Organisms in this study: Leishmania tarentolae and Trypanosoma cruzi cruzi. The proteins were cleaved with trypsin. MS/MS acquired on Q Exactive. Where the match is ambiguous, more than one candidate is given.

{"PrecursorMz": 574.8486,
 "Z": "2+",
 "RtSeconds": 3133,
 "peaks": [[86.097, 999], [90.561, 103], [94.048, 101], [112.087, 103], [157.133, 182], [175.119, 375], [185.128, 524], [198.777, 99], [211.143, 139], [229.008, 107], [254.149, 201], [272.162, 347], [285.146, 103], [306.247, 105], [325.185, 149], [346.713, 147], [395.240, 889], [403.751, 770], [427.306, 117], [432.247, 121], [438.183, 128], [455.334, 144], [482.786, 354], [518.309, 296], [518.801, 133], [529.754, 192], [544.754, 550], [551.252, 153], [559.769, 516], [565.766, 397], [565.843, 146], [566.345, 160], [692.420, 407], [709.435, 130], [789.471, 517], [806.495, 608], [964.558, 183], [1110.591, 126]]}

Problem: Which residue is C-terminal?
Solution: Arginine, i.e. R.

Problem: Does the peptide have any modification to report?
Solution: Negative.

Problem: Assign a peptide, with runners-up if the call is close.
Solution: IASAPPARIPR (confidence 0.99)

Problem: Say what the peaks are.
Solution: y1 = 175.119, y6 = 709.435, y7 = 806.495, y7^2 = 403.751, y9 = 964.558, y9^2 = 482.786, y10^2 = 518.309, b2 = 185.128, b3 = 272.162, y6-17 = 692.420, y6-17^2 = 346.713, y7-17 = 789.471, y7-17^2 = 395.240, b3-18 = 254.149, b4-18 = 325.185, a2 = 157.133, p-18^2 = 565.843, p-17^2 = 566.345, IP internal = 211.143, immonium L/I = 86.097, immonium R-17 = 112.087

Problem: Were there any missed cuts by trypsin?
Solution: It contains 1, located after R8.

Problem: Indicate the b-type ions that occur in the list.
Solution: b2 and b3.